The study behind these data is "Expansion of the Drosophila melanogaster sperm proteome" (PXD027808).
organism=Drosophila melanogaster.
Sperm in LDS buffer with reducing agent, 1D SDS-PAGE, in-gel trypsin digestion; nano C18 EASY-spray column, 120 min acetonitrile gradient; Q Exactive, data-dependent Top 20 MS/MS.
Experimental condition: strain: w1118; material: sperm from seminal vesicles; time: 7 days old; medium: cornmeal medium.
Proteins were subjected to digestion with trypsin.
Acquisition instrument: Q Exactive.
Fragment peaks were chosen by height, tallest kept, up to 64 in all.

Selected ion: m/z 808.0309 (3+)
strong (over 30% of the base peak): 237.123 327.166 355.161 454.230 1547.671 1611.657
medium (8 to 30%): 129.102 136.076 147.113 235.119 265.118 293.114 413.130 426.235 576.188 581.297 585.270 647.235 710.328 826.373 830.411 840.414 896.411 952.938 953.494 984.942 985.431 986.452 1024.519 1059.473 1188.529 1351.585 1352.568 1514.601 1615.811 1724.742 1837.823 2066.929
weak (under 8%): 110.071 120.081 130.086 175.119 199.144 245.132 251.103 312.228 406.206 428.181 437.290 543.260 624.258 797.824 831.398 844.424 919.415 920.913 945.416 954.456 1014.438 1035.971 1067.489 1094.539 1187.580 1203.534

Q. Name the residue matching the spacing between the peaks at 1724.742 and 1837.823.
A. It works out to 113.081, which fits leucine or isoleucine (L/I) (residue mass 113.084).

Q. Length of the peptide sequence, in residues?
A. Number of residues: 23.

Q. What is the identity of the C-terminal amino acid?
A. It is arginine (R).

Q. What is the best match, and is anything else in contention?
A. [Gln->pyro-Glu]-QSGVVMLLPHSM[Oxidation]EGMGPEHSSGR
Probability correct: 85%

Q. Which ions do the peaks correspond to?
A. [(110.07, "Imm-H"), (175.12, "y1"), (327.17, "a4"), (355.16, "b4"), (406.21, "y4"), (426.24, "a5"), (454.23, "b5"), (543.26, "y5"), (585.27, "b6"), (797.82, "y15-NH3^2"), (826.37, "y8"), (919.42, "y17^2"), (952.94, "y18-CH4SO^2"), (984.94, "y18^2"), (1014.44, "y10"), (1514.60, "y14"), (1611.66, "y15"), (1724.74, "y16"), (1837.82, "y17")]
Probably mixed in: TYYEYWEGETFK, charge 2, m/z 808.35; its peaks: y1 147.11, b2 265.12, b3 428.18, y6 710.33, y7 896.41, y8 1059.47, y10 1351.59